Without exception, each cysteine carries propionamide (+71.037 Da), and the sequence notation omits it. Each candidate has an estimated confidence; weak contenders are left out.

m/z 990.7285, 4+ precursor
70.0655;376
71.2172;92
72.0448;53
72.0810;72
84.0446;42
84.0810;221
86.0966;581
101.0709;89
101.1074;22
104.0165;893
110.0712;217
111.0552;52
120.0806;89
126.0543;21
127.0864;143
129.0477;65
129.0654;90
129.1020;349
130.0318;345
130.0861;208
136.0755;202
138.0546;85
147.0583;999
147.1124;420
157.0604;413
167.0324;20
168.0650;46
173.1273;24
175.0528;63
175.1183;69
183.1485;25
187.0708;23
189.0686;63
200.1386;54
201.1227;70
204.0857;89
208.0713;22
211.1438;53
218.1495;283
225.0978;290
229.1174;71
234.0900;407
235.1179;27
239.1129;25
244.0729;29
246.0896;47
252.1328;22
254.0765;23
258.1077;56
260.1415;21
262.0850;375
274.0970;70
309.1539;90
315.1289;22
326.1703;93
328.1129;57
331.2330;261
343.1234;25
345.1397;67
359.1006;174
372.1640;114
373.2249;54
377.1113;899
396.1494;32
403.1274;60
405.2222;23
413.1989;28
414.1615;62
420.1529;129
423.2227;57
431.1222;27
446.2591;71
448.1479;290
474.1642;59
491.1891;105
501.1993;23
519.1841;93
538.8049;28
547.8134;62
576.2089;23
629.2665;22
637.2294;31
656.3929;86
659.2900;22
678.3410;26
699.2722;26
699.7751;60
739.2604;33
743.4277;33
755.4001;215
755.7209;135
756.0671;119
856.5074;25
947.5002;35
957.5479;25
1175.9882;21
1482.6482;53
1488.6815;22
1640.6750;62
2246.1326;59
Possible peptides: {"CSDAAGYPHATHDLEGPPLDAYSIQGQHTISPLDLAK": "good"}
Mass error: +1.3 ppm
Share of listed intensity explained: 64%
Bond coverage: 15 of 36
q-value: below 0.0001
Protein match: Poly(rC)-binding protein 1 (PCBP1, Q15365)
Species: Homo sapiens
Order not shown by the fragments: C1-S2, Y7-D13, L14-G16, P17-Q27, H28-T29, P32-L33
Ion assignments:
  70.0655 Imm-P
  84.0446 Imm-E-H2O
  84.0810 Imm-K-NH3
  86.0966 Imm-L/I
  101.0709 Imm-Q
  101.1074 Imm-K
  110.0712 Imm-H
  129.0654 internal AG
  129.1020 y1-H2O
  130.0861 y1-NH3
  136.0755 Imm-Y
  147.0583 a1
  147.1124 y1
  183.1485 internal PL-CO
  187.0708 internal DA
  200.1386 y2-H2O
  201.1227 y2-NH3
  211.1438 internal PL
  218.1495 y2
  229.1174 internal DL
  234.0900 a2
  235.1179 internal PH
  239.1129 internal TH
  244.0729 b2-H2O
  252.1328 internal GPP
  258.1077 internal DAA
  262.0850 b2
  315.1289 internal DAAG
  326.1703 internal PLD
  331.2330 y3
  345.1397 internal SDAA
  359.1006 b3-H2O
  377.1113 b3
  413.1989 internal SPLD
  420.1529 a4
  423.2227 internal PPLD
  446.2591 y4
  448.1479 b4
  491.1891 a5
  519.1841 b5
  538.8049 y10-H2O++
  547.8134 y10++
  576.2089 b6
  656.3929 y6
  659.2900 internal PHATHD
  699.2722 b13++
  743.4277 y7
  755.4001 y21+++
  856.5074 y8

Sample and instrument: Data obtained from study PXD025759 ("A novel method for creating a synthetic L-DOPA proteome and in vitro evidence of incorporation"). The origin of the sample is Homo sapiens. Sample details: strain: SH-SY5Y; material: cell lysate tryptic digest (pooled, untreated cells); treatment: none (unconverted control digest); dose: none. Protease: trypsin. Source instrument: Q Exactive.